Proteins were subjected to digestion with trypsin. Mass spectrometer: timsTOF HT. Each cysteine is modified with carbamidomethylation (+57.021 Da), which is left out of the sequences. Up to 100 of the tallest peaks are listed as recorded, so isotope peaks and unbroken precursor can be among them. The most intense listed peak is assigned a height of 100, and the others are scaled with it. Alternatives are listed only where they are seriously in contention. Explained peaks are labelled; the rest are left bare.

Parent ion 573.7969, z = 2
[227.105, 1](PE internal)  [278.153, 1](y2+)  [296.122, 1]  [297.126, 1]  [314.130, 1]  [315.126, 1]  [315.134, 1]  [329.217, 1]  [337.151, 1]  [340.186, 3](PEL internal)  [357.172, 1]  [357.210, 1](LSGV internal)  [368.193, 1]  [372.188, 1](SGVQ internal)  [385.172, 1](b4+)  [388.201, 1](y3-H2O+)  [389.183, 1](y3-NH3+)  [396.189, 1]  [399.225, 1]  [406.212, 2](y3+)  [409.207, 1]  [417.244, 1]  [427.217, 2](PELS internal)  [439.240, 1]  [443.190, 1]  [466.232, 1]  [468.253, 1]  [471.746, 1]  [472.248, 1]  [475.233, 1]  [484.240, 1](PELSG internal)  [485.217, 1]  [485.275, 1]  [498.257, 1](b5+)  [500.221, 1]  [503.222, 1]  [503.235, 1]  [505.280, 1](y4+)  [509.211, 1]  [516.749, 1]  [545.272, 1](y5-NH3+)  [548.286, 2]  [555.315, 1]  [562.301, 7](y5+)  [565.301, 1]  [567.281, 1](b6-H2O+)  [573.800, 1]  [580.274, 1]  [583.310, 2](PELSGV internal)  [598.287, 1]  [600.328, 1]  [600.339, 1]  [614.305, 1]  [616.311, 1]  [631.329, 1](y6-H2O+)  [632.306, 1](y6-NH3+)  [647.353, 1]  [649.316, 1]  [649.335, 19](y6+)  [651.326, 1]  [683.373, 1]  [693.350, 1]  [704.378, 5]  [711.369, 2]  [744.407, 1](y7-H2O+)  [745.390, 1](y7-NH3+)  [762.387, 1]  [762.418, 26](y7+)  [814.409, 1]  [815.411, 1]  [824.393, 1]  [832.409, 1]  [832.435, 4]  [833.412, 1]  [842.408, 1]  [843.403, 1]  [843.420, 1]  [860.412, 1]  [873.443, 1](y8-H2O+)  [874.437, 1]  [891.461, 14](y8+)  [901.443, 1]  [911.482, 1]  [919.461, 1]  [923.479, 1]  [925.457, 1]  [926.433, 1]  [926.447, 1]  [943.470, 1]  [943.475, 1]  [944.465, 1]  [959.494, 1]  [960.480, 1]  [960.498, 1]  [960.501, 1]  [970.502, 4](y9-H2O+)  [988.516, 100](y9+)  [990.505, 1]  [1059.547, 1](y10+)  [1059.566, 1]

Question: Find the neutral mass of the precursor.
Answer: M = (m/z − 1.00728) × 2 = 1145.579 Da.

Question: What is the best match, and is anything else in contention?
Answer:
1. SAPELSGVQMK - 0.99

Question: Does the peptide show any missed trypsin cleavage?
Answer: No missed cleavages.